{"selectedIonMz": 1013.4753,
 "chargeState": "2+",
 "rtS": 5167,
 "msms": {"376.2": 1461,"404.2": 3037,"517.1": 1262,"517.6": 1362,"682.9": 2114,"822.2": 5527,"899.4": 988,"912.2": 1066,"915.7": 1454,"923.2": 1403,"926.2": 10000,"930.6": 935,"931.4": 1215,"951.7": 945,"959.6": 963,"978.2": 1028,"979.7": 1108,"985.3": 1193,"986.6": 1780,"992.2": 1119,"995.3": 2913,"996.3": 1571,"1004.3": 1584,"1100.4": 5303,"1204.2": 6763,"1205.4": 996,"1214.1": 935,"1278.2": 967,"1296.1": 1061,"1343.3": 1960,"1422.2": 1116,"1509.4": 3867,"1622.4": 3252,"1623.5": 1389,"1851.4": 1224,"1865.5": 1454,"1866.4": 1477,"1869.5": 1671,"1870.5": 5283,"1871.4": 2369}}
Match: (tmtpro)-VISW(diox)YDNESGYSNR (confidence 90%)
Error: -2.0 ppm; Share of listed intensity explained: 61%; Backbone bonds with an ion: 9 of 13; Order not shown by the fragments: S9-N13
Peak assignments:
- a1+ or y3+, 376.2
- b1+, 404.2
- b2+, 517.1
- y6+, 682.9
- b4+, 822.2
- y8+, 926.2
- b5+, 985.3
- prec-H2O++, 1004.3
- b6+, 1100.4
- y10+, 1204.2
- y10+ 13C, 1205.4
- b7+, 1214.1
- b8+, 1343.3
- y11+, 1422.2
- y12+, 1509.4
- y13+, 1622.4
- y13+ 13C, 1623.5
- b13+, 1851.4

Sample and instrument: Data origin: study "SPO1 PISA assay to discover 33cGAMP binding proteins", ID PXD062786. This sample is of Bacillus phage SPO1 origin. Digestion of the proteins employed trypsin. MS2 spectra: CID, acquired on Orbitrap Eclipse. Fragment tolerance: 0.5 m/z.